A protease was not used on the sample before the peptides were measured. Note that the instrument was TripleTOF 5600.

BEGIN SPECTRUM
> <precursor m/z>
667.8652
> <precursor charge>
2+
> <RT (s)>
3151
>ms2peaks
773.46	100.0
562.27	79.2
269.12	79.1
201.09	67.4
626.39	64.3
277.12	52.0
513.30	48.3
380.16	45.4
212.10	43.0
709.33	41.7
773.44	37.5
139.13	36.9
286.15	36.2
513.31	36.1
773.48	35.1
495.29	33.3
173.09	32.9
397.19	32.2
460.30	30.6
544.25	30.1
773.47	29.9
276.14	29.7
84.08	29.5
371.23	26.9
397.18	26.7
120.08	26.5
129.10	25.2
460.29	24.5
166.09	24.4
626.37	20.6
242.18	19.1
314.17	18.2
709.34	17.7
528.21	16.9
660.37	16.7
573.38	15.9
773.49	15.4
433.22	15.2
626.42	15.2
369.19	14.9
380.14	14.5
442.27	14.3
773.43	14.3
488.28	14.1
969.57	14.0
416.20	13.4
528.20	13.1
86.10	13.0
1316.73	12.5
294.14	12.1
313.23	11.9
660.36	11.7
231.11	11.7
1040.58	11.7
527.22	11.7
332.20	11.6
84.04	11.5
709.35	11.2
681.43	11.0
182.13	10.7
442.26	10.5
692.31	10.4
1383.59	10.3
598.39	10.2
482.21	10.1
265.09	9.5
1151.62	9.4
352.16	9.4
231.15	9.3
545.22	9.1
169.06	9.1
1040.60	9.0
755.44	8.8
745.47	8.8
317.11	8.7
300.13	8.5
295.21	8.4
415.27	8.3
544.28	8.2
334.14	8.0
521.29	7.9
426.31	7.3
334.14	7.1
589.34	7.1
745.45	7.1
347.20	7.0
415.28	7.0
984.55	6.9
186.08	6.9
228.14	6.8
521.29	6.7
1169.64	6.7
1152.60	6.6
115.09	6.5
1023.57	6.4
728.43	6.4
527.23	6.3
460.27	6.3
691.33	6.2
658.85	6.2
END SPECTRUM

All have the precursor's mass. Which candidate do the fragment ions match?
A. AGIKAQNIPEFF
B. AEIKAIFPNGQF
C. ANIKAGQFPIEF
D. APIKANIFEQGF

AEIKAIFPNGQF, candidate B. Matches (b and y ions) = 2 for A, 13 for B, 3 for C and 3 for D.

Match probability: 99%
Assignments: y1 = 166.09 | y2 = 294.14 | y5 = 562.27 | y6 = 709.33 | b2 = 201.09 | b3 = 314.17 | b4 = 442.26 | b5 = 513.30 | b6 = 626.39 | b7 = 773.46 | b9 = 984.55 | b10^2 = 521.29 | b11 = 1169.64 | y2-H2O = 276.14 | y2-NH3 = 277.12 | y3-NH3 = 334.14 | y6-NH3 = 692.31 | b5-H2O = 495.29 | b7-H2O = 755.44 | b10-H2O = 1023.57 | b11-H2O = 1151.62 | b11-NH3 = 1152.60 | a2 = 173.09 | a6 = 598.39 | prec-H2O^2 = 658.85 | int(PNG) = 269.12 | int(AIF) = 332.20 | int(EIK) = 371.23 | int(IKAI) = 426.31 | int(KAIF) = 460.29 | Imm-E-H2O = 84.04 | Imm-K-NH3 = 84.08 | Imm-L/I = 86.10 | Imm-F = 120.08